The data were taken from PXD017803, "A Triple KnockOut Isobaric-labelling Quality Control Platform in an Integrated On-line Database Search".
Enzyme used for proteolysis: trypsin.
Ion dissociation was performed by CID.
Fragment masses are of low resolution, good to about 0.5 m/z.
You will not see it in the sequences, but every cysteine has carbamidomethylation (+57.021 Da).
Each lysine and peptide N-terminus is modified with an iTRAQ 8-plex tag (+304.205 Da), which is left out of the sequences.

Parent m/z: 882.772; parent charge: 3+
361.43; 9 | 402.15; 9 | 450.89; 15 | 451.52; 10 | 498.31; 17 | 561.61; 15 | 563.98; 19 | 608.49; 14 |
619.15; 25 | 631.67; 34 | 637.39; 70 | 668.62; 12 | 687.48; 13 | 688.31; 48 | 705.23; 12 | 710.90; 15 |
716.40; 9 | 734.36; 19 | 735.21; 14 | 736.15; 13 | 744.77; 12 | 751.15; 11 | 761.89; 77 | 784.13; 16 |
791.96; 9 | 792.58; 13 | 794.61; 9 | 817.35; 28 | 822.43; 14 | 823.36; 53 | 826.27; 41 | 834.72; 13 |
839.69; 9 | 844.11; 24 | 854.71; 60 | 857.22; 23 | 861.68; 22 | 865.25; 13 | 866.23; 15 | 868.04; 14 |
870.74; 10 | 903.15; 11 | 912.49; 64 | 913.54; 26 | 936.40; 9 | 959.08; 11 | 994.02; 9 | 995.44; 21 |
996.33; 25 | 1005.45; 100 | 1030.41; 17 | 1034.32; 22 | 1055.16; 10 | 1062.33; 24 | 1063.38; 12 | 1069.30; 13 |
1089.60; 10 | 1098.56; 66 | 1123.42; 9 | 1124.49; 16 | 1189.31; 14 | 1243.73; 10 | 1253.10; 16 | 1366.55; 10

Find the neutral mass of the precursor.
Subtract 1.00728 from the m/z and multiply the result by 3: 2645.294 Da.

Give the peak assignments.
{"y3 +GEK": 637.39, "y4 +W": 823.36, "y7 +EGD": 1124.49, "y9 +LE": 1366.55, "y10^2+ +T": 734.36, "b11^2+": 761.89, "b13^2+ +EG": 854.71, "b14^2+ +D": 912.49, "b15^2+ +W": 1005.45, "b10-18^2+": 688.31, "b6^2+ or y6^2+": 498.31, "b12-18^2+ or y12-18^2+": 817.35, "y12^2+ or b12^2+": 826.27, "y6 or b6": 995.44, "y15^2+ or b16^2+": 1034.32}

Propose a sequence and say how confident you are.
1) M[+15.9949]GADHYIATLEEGDWGEK | probable
2) MGADH[+15.9949]YIATLEEGDWGEK | unlikely
Localization is not certain.